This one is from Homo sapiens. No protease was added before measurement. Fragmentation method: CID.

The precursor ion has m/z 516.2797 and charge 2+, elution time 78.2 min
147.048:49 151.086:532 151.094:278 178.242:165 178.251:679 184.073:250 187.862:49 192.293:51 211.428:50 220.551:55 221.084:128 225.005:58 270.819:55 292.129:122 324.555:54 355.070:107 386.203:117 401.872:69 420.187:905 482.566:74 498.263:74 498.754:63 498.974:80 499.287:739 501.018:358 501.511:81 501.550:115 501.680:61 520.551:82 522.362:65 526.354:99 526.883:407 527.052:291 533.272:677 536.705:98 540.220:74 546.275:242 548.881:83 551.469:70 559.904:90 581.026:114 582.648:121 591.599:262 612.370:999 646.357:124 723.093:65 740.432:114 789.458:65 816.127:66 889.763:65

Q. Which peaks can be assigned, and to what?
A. 292.13 y2; 420.19 y3; 533.27 y4; 646.36 y5; 386.20 b4; 499.29 b5; 612.37 b6; 740.43 b7; 184.07 b2-H2O

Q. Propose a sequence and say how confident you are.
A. NSAIIIQSW
Reliability: 0.99